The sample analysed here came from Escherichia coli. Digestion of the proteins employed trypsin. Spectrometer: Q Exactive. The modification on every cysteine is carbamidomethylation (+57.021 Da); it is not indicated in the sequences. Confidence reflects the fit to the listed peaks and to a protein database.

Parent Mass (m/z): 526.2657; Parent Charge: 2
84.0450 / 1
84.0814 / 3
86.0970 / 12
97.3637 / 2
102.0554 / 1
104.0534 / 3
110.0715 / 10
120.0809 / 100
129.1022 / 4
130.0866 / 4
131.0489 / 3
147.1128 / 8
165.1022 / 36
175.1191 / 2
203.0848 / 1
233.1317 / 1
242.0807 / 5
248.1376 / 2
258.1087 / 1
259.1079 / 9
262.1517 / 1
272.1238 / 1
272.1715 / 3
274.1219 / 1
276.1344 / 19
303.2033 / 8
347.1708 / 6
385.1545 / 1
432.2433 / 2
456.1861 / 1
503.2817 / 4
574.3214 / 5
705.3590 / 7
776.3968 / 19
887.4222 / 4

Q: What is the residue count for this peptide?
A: The peptide is 10 residues long.

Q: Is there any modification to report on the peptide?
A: No modification to report.

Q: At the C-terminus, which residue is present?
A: Lysine [K].

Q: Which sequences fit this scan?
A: FQAMAAEGVK
Match confidence: secure

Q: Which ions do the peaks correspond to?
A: F immonium (120.0809), y8 (776.3968), b2 (276.1344), b2-NH3 (259.1079), y3 (303.2033), y1 (147.1128), y7 (705.3590), b3 (347.1708), y6 (574.3214), y1-H2O (129.1022), y5 (503.2817), y1-NH3 (130.0866), M immonium (104.0534), K-NH3 immonium (84.0814), a2 (248.1376), y4 (432.2433), int. AEG (258.1087), int. AMA (274.1219), E-H2O immonium (84.0450), int. AM (203.0848), E immonium (102.0554), int. AAE (272.1238)